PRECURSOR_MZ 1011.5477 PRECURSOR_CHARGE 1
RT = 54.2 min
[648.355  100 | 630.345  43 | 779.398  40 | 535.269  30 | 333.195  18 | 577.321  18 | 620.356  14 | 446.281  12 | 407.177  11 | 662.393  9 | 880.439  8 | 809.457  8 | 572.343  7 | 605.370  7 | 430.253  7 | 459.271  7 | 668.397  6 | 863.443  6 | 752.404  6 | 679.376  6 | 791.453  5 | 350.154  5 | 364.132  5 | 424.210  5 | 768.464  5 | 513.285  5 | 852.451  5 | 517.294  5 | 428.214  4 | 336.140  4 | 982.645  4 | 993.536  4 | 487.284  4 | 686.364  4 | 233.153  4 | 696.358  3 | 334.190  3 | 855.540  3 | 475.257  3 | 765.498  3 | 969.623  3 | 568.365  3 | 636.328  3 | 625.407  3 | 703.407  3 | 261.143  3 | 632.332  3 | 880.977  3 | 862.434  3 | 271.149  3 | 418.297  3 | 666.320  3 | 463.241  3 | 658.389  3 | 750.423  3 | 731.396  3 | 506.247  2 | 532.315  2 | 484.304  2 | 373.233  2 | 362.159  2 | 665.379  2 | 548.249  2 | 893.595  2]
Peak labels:
233.15,y2 +TI
605.37,y5 +KLM
662.39,y6 +G
809.46,y7 +F
350.15,b3 +AMF
407.18,b4 +G
535.27,b5 +K
648.36,b6 +L
779.40,b7 +M
880.44,b8 +T
459.27,y4-18
791.45,y7-18
630.35,b6-18
862.43,b8-18
620.36,a6
852.45,a8
993.54,prec-18
333.20,FGK internal
336.14,MFG internal
373.23,KLM internal
430.25,GKLM internal
446.28,FGKL internal
ID: AMFGKLMTI - 99%
Molecular formula: C46H78N10O11S2
Calculated mass: 1010.5293 Da
Matched intensity: 68%
Order not shown by the fragments: A1-M2

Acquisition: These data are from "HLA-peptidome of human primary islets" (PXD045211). Sample from Homo sapiens. Sample details: material: pancreatic islets; clinical group: non-diabetic donor; treatment: none (untreated); extract: HLA class I-bound peptides (W6/32 immunoprecipitation). Note that the peptides were measured with no protease digestion. Tandem mass spectra were obtained on timsTOF SCP.